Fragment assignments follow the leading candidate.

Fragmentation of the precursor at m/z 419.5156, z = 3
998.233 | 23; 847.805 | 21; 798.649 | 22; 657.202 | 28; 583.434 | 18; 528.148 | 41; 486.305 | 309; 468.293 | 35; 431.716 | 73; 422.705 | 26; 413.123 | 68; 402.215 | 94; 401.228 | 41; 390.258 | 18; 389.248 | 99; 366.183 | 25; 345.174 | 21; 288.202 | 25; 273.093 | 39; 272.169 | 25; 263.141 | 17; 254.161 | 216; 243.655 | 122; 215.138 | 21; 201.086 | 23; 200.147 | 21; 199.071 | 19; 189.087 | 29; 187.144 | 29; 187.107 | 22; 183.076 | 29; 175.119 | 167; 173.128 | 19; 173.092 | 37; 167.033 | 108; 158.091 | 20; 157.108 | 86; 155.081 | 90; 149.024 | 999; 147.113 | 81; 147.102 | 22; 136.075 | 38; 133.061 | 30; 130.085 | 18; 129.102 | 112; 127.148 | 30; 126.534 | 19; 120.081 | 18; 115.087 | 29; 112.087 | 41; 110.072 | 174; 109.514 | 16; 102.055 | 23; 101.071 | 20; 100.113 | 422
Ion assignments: y1 at 175.119 | y2 at 288.202 | y3 at 389.248 | y4 at 486.305 | y4^2 at 243.655 | y7^2 at 422.705 | b3 at 413.123 | b4 at 528.148 | y1-18 at 157.108 | y1-17 at 158.091 | y4-18 at 468.293 | immonium Q at 101.071 | immonium H at 110.072 | immonium R-17 at 112.087
Call: DC(+57.02)HDQDPTIR
ID confidence: firm
Mods: carbamidomethylation on C2
Elemental formula: C49H77N17O20S
Calculated monoisotopic mass: 1255.5251 Da
Error: -0.1 ppm
Matched intensity: 29%
Bond coverage: 6 of 9
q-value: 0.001
Neutral mass: 1255.525 Da

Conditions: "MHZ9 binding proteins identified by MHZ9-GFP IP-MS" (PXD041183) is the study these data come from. The sample was taken from Oryza sativa. Sample conditions: material: etiolated seedlings; treatment: ethylene; dose: 10 μL/L; time: 8 h ethylene, 2-day-old seedlings; extract: GFP-Trap immunoprecipitation. Proteolysis was carried out with trypsin. These spectra were measured on Q Exactive.